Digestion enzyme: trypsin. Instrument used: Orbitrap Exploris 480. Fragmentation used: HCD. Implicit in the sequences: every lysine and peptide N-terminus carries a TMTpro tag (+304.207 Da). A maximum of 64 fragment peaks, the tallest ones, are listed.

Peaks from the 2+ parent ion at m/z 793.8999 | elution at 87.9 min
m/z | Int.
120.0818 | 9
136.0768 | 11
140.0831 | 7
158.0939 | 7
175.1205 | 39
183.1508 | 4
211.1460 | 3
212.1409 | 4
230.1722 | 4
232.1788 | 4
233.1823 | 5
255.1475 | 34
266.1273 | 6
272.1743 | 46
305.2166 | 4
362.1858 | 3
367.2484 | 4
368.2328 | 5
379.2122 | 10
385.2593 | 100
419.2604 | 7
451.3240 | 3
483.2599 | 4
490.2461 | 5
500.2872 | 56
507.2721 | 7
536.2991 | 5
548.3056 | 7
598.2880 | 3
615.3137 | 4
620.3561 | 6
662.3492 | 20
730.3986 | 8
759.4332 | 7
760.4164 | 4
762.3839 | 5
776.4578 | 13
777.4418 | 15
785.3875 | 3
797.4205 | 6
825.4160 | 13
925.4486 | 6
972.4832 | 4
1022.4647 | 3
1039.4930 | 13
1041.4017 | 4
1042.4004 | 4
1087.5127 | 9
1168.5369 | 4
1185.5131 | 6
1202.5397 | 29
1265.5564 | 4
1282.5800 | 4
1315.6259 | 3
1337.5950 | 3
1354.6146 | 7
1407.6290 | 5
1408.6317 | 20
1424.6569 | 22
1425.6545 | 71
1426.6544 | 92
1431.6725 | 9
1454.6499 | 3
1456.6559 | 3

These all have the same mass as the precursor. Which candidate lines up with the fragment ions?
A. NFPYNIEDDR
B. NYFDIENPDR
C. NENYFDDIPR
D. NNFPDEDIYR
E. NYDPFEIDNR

C = NENYFDDIPR.

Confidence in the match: 0.99
Explained peaks: y1 (175.1205), y2 (272.1743), y3 (385.2593), y4 (500.2872), y5 (615.3137), y6 (762.3839), y7 (925.4486), y8 (1039.4930), y9 (1168.5369), b1 (419.2604), b2 (548.3056), b3 (662.3492), b4 (825.4160), b5 (972.4832), b6 (1087.5127), b7 (1202.5397), b8 (1315.6259), y1-NH3 (158.0939), y2-NH3 (255.1475), y3-H2O (367.2484), y3-NH3 (368.2328), y4-NH3 (483.2599), y5-NH3 (598.2880), y8-NH3 (1022.4647), b7-NH3 (1185.5131), a4 (797.4205), parent-NH3++ (785.3875), int. IP-CO (183.1508), int. IP (211.1460), imm F (120.0818), imm Y (136.0768), whole tag (305.2166)